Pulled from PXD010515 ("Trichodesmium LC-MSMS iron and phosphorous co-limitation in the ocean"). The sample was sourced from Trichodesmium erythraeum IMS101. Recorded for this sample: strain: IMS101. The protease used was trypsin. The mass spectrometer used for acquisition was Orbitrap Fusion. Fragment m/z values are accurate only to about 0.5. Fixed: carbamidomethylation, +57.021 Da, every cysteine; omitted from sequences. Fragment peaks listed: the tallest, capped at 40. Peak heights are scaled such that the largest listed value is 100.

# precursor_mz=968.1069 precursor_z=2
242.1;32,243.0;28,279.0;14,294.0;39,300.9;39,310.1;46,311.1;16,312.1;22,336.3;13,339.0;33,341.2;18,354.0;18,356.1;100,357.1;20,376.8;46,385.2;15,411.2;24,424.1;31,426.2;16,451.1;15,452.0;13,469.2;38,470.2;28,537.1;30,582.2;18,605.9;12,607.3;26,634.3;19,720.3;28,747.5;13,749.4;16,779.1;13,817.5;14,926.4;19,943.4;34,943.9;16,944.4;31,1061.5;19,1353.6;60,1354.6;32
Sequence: IQNLLPTIVPVILNLFK
Confidence: 0.99
Calculated monoisotopic mass: 1934.1969 Da
Explained intensity: 46%
Species: Trichodesmium erythraeum
Order not shown by the fragments: I1-Q2, P6-V9, P10-V11, L13-L15, F16-K17
Matched peaks: 242.1: b2, 294.0: y2, 339.0: b3-NH3, 356.1: b3, 357.1: b3 M+1, 451.1: b4-H2O, 469.2: b4, 582.2: b5, 634.3: y5, 747.5: y6, 926.4: y8-NH3, 943.4: y8, 1061.5: a10, 1353.6: y12, 1354.6: y12 M+1